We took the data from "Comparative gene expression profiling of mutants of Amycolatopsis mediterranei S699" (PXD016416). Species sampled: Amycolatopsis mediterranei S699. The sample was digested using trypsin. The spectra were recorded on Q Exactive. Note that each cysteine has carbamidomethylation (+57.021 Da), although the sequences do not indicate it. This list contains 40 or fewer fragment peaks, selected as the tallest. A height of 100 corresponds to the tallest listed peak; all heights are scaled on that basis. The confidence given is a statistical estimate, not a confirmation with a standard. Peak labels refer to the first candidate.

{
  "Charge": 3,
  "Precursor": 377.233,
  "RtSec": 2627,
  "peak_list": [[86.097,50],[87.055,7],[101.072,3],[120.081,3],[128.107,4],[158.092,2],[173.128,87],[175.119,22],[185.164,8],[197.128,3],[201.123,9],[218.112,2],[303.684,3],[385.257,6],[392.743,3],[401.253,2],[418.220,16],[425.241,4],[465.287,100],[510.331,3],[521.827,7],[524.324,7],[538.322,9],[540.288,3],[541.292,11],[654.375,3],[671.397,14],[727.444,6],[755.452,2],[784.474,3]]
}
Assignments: 175.119 -> y1 | 385.257 -> y3 | 465.287 -> y8^2 | 521.827 -> y9^2 | 201.123 -> b2 | 158.092 -> y1-NH3 | 671.397 -> y5-NH3 | 392.743 -> y6-NH3^2 | 173.128 -> a2 | 86.097 -> Imm-L/I | 120.081 -> Imm-F
Candidates, best first:
1. SLGALFRPLR (confidence 99%)
Elemental formula: C52H88N16O12
Monoisotopic mass: 1128.6768 Da
Bonds covered: 4 of 9
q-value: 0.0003
Species: Amycolatopsis mediterranei
Measured neutral mass: 1128.677 Da
Order taken from the database: G3-R7, P8-L9